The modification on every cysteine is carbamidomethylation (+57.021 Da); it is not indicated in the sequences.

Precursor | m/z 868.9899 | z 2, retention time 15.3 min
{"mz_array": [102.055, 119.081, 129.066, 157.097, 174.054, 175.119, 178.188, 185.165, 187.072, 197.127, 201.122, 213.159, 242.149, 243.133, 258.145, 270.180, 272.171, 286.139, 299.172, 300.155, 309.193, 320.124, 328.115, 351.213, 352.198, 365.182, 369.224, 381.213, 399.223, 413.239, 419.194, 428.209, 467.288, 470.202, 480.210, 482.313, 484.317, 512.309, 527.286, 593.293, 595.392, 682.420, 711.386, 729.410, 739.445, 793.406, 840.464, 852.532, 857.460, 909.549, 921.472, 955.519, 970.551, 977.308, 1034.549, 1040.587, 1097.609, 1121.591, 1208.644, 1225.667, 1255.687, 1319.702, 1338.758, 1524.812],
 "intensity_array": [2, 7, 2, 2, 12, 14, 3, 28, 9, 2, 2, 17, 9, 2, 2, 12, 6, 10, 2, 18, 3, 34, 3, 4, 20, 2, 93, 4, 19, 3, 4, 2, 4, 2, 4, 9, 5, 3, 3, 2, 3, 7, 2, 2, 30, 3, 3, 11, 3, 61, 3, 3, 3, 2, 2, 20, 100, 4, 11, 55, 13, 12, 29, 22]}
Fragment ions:
ion	m/z
y1	175.119
y2	272.171
y3	369.224
y4	482.313
y5	595.392
y6	682.420
y7	739.445
y8	852.532
y9	909.549
y10	1040.587
y11	1097.609
y12	1225.667
y13	1338.758
y15	1524.812
b2	213.159
b3	270.180
b4	399.223
b5	512.309
b13	1255.687
y3-H2O	351.213
y3-NH3	352.198
y12-NH3	1208.644
b4-H2O	381.213
a2	185.165
int(VG)	157.097
int(GE)	187.072
int(SL)	201.122
int(LQ)	242.149
int(EL)	243.133
int(LGS)	258.145
int(VGE)	286.139
int(LQG)	299.172
int(GEL)	300.155
E immonium	102.055
Best match: LVGELQGMGLGSLLPPR, 99%
Molecular formula: C77H133N21O22S
Calculated mass: 1735.9655 Da
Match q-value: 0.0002
Neutral mass: 1735.965 Da

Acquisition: Enzyme used for proteolysis: trypsin. Tandem mass spectra were obtained on Orbitrap Fusion Lumos.